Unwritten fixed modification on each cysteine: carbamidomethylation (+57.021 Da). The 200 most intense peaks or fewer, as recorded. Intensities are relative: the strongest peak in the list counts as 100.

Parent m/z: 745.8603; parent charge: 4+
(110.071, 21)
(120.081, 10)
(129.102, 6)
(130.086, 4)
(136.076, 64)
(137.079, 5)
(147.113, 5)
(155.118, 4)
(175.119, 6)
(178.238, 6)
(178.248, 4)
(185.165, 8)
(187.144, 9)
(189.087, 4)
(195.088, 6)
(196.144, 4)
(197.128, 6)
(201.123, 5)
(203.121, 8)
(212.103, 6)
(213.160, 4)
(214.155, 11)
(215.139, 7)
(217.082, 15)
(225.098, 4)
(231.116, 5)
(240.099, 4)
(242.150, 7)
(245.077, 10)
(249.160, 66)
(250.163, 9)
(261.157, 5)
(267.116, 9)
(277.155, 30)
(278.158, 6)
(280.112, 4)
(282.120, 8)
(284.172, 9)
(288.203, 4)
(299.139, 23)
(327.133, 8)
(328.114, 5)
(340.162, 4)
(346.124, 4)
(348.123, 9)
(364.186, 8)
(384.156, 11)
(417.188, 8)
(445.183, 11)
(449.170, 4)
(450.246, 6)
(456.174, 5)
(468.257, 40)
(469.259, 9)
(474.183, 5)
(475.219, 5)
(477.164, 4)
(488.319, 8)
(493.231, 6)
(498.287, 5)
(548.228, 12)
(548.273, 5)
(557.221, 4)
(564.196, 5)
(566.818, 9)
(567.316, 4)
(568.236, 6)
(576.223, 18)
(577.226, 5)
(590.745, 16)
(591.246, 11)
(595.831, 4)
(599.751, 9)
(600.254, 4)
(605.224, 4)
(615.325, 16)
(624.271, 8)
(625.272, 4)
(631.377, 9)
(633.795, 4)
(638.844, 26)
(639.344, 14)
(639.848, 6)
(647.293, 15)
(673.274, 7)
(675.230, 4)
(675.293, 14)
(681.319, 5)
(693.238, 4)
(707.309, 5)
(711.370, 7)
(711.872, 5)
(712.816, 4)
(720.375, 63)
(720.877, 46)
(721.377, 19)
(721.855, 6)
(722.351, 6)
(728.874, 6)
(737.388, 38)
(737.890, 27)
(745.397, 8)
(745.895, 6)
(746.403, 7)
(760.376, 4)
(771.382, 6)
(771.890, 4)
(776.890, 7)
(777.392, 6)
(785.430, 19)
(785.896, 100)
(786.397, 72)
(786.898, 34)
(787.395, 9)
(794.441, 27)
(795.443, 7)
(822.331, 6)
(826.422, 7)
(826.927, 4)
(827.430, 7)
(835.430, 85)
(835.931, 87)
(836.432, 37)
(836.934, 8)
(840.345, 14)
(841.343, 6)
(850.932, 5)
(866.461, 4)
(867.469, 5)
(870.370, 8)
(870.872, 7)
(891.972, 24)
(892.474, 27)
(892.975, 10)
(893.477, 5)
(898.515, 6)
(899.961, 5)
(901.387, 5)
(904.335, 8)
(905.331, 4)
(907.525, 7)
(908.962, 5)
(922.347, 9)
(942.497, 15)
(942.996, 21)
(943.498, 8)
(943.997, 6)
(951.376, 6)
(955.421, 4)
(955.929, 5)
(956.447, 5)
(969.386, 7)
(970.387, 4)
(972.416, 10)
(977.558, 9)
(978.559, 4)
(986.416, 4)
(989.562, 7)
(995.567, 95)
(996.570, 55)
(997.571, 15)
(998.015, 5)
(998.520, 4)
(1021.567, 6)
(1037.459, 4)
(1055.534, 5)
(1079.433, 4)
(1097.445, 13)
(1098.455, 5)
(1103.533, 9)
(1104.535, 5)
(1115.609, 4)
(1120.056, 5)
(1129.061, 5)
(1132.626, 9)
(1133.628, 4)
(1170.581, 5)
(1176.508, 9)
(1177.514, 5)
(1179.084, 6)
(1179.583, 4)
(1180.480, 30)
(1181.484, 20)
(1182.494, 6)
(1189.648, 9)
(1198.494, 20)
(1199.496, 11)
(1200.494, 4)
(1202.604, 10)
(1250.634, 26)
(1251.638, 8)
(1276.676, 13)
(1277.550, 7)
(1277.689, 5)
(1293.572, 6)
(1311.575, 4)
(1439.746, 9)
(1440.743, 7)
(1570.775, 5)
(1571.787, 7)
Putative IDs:
1. YLSEMTDEQTLVMYSGHPLGLFPSHK, 99%
Modifications: none
Calculated mass: 2979.4147 Da
Explained intensity: 72%
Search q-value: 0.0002
From protein: Urocanate hydratase (hutU, A0A2A6EE48)
Taxon: Prevotella intermedia
Peaks accounted for: 785.896 (y14^2); 995.567 (y9); 835.931 (y15^2 13C); 835.430 (y15^2); 786.397 (y14^2 13C); 249.160 (a2); 136.076 (immonium Y); 720.375 (y13^2); 996.570 (y9 13C); 720.877 (y13^2 13C); 468.257 (y4); 836.432 (y15^2 13C2); 786.898 (y14^2 13C2); 277.155 (b2); 1180.480 (b10-H2O); 892.474 (y16^2 13C); 638.844 (y12^2); 891.972 (y16^2); 110.071 (immonium H); 942.996 (y17^2 13C); 1198.494 (b10); 1181.484 (b10-H2O 13C); 785.430 (y7); 721.377 (y13^2 13C2); 615.325 (y5); 217.082 (internal SE); 942.497 (y17^2); 997.571 (y9 13C2); 639.344 (y12^2 13C); 840.345 (b7); 1097.445 (b9); 1276.676 (y12); 1199.496 (b10 13C); 445.183 (internal YSGH); 892.975 (y16^2 13C2); 245.077 (internal DE); 120.081 (immonium F); 284.172 (y2); 566.818 (y10^2); 187.144 (internal TL-CO); 250.163 (a2 13C); 348.123 (internal SEM); 1189.648 (y11); 469.259 (y4 13C); 977.558 (y9-H2O); 787.395 (y14^2 13C3); 1132.626 (y10); 1439.746 (y13); 203.121 (internal VM-CO); 836.934 (y15^2 13C3); 943.498 (y17^2 13C2); 624.271 (b5); 282.120 (internal SGH); 364.186 (b3); 185.165 (internal LV-CO); 215.139 (internal TL); 969.386 (b8); 826.422 (y15-H2O^2); 776.890 (y14-H2O^2); 1440.743 (y13 13C); 827.430 (y15-H2O^2 13C2); 1571.787 (y14 13C); 195.088 (internal GH); 493.231 (b4); 450.246 (y4-H2O); 1182.494 (b10-H2O 13C2); 197.128 (internal TL-H2O); 943.997 (y17^2 13C3); 822.331 (b7-H2O); 1293.572 (b11-H2O); 129.102 (y1-H2O); 898.515 (y8); 1179.084 (y21^2); 841.343 (b7 13C); 777.392 (y14-H2O^2 13C); 278.158 (b2 13C); 951.376 (b8-H2O); 639.848 (y12^2 13C2); 1570.775 (y14); 707.309 (b6-H2O); 998.015 (y18-NH3^2); 147.113 (y1); 1277.689 (y12 13C); 231.116 (internal VM); 137.079 (immonium Y 13C); 1170.581 (y21-NH3^2); 475.219 (b4-H2O); 498.287 (y9^2); 893.477 (y16^2 13C3); 328.114 (internal TDE-H2O); 1098.455 (b9 13C); 474.183 (internal TDEQ); 201.123 (internal LS); 1120.056 (y20-NH3^2); 189.087 (internal SE-CO); 346.124 (internal TDE); 567.316 (y10^2 13C); 1133.628 (y10 13C); 130.086 (y1-NH3); 826.927 (y15-H2O^2 13C); 1079.433 (b9-H2O); 1179.583 (y21^2 13C); 978.559 (y9-H2O 13C); 213.160 (internal LV); 970.387 (b8 13C); 998.520 (y18-NH3^2 13C); 1311.575 (b11); 625.272 (b5 13C); 225.098 (internal SH); 1200.494 (b10 13C2); 449.170 (internal SEMT); 477.164 (internal EMTD); 1115.609 (y10-NH3)

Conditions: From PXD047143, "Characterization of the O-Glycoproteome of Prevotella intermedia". This one is from Prevotella intermedia ATCC 25611 = DSM 20706. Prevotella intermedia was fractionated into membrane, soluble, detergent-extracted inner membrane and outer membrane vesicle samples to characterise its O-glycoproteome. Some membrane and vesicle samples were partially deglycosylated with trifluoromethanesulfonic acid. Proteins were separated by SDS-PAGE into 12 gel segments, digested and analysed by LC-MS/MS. Sample conditions: strain: ATCC 25611. enzyme=trypsin. Spectra from Orbitrap Fusion Lumos, fragmentation method HCD.